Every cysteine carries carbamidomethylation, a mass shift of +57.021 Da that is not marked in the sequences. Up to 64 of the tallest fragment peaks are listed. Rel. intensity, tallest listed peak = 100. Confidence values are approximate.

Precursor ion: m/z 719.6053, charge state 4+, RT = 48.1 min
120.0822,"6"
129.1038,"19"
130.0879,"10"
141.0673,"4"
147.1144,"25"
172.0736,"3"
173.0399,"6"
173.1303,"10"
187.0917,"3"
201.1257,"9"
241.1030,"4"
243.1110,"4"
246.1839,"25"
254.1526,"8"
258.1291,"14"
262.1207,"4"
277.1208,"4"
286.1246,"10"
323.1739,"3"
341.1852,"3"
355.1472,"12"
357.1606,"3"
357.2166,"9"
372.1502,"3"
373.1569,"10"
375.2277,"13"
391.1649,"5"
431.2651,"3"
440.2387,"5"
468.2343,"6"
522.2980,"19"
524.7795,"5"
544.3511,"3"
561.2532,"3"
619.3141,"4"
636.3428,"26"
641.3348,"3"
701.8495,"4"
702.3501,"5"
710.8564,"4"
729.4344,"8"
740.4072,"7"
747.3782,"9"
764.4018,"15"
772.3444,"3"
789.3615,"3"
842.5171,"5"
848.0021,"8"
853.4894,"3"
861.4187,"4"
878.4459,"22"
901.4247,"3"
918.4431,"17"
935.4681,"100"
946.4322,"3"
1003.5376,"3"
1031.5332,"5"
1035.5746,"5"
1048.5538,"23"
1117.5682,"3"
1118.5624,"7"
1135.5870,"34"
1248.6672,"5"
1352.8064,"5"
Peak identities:
imm. F 120.0822
y(1)-H2O 129.1038
y(1)-NH3 130.0879
y(1) 147.1144
internal GN 172.0736
internal IS-CO 173.1303
internal IS 201.1257
internal NQ 243.1110
y(2) 246.1839
internal NF 262.1207
internal FE 277.1208
y(3)-H2O 357.2166
internal NFE-H2O 373.1569
y(3) 375.2277
internal NFE 391.1649
y(8)²⁺ 468.2343
y(4) 522.2980
y(9)²⁺ 524.7795
y(5)-NH3 619.3141
y(5) 636.3428
y(6)-NH3 747.3782
y(6) 764.4018
y(7)-NH3 861.4187
y(7) 878.4459
y(8)-NH3 918.4431
y(8) 935.4681
y(9)-NH3 1031.5332
y(9) 1048.5538
y(10)-H2O 1117.5682
y(10)-NH3 1118.5624
y(10) 1135.5870
y(11) 1248.6672
Top hit: [Gln->pyro-Glu]-QTSSTPPRDLDSKACISIGNQNFEVK
Certainty: fairly confident, 90%
Mods: cyclisation to pyroglutamate on the N-terminus; Calculated monoisotopic mass: 2874.3818 Da; Mass error: +3.6 ppm; Share of listed intensity explained: 75%; Protein's organism: Homo sapiens; Observed mass: 2874.392 Da; Order taken from the database: Q1-C15

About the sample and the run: The sample originates from Homo sapiens. Acquired with HCD fragmentation.